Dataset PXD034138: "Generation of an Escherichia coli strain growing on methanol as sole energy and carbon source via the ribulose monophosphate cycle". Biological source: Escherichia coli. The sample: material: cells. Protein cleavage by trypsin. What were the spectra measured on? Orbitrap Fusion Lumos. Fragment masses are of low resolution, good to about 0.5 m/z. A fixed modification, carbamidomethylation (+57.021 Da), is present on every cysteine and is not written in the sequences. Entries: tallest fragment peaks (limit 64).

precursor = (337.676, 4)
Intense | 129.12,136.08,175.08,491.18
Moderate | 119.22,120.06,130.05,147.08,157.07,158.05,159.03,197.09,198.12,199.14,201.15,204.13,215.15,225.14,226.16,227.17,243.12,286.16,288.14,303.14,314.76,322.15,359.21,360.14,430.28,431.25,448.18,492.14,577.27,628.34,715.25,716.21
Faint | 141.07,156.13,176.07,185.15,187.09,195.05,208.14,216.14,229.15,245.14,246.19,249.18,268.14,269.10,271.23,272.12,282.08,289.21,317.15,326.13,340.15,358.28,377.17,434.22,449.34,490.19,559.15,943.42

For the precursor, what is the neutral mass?
Neutral mass: 1346.675 Da; formula: (m/z − 1.00728) × 4.

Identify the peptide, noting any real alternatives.
1. YIKDLSHGMQR - very high

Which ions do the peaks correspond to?
Y immonium 136.08
y1-H2O 157.07
y1-NH3 158.05
y1 175.08
a2 249.18
y2-NH3 286.16
y2 303.14
y5 2+ 314.76
b5 2+ 317.15
y6 2+ 358.28
a3 377.17
y3 434.22
y4 491.18
y4 iso1 492.14
y5 628.34
y6 715.25
y6 iso1 716.21
y8 943.42

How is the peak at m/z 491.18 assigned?
Ion y4 is the peak at m/z 491.18: the last 4 residues (GMQR), charge 1+.

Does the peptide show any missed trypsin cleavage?
The count is 1, after K3.

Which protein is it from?
Peptide methionine sulfoxide reductase MsrB (msrB, P0A748), residues 80 to 90.

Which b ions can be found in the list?
b5.